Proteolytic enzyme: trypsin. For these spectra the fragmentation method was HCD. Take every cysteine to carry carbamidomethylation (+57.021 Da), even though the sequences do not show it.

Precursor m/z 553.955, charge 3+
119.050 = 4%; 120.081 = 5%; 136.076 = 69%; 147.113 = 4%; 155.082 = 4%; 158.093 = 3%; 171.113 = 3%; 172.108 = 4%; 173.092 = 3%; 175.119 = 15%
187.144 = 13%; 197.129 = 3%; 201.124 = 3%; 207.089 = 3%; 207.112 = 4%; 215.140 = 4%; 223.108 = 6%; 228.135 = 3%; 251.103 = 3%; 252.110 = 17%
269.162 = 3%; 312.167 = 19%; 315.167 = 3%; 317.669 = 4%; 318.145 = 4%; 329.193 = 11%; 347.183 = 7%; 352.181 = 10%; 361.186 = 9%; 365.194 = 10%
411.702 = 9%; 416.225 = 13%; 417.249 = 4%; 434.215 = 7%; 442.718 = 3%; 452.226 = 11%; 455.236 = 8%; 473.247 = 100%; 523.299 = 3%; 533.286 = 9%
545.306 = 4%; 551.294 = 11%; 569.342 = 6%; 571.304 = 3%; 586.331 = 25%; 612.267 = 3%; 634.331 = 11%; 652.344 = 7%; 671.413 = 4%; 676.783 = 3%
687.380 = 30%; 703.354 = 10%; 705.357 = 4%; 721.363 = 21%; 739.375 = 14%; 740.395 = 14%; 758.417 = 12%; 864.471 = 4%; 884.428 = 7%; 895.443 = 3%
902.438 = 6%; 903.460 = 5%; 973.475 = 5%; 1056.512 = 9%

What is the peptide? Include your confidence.
HNISVTSYATLGSPGR
Reliability: confident, 99%

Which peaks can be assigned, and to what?
immonium Y 136.076
internal PG 155.082
y1-NH3 158.093
internal LG 171.113
internal AT 173.092
y1 175.119
internal TL-CO 187.144
internal TL-H2O 197.129
internal IS 201.124
internal TL 215.140
internal SY-CO 223.108
internal NI 228.135
internal SY 251.103
b2 252.110
y3-NH3 312.167
internal NIS 315.167
b6-H2O^2 317.669
y3 329.193
b3-H2O 347.183
b7-H2O^2 361.186
b3 365.194
y4 416.225
b4-H2O 434.215
b8-H2O^2 442.718
b4 452.226
y5-H2O 455.236
y5 473.247
a5 523.299
b5-H2O 533.286
b5 551.294
y6 586.331
b6-H2O 634.331
b6 652.344
y7 687.380
b7-H2O 721.363
b7 739.375
y8 758.417
b8-H2O 884.428
b8 902.438
b9 973.475
b10-H2O 1056.512

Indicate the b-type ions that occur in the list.
b2, b3, b4, b5, b6, b7, b8 and b9.

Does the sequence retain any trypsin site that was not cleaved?
None present.

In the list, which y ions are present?
y1, y3, y4, y5, y6, y7 and y8.